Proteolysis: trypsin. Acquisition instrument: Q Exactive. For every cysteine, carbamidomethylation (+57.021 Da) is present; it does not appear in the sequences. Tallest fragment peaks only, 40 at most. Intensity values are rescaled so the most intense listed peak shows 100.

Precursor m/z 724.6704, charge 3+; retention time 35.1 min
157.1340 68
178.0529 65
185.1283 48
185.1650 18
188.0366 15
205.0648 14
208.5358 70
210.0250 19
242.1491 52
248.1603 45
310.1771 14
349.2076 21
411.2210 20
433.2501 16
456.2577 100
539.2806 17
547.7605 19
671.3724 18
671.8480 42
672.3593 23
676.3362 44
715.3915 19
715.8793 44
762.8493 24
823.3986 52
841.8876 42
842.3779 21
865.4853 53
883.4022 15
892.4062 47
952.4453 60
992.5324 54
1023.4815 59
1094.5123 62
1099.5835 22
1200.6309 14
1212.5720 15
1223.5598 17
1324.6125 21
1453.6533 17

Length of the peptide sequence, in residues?
20 residues in total.

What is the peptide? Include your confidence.
LAGM[+15.9949]TGTAETEAAEFHQTYK
Assignment confidence: 99%

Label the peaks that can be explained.
  310.1771 y2
  411.2210 y3
  539.2806 y4
  676.3362 y5
  823.3986 y6
  952.4453 y7
  1023.4815 y8
  1094.5123 y9
  547.7605 y9²⁺
  1223.5598 y10
  1324.6125 y11
  1453.6533 y12
  762.8493 y13²⁺
  841.8876 y15²⁺
  892.4062 y16²⁺
  185.1283 b2
  242.1491 b3
  883.4022 y16-H2O²⁺
  157.1340 a2
  205.0648 internal-GM[+15.9949]

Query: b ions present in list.
b2 and b3.

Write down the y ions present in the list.
y2, y3, y4, y5, y6, y7, y8, y9, y10, y11, y12, y13, y15 and y16.

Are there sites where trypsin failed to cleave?
No missed cleavages.

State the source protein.
Protein translocase subunit SecA (secA, A0A9R0UD92), residues 386 to 405.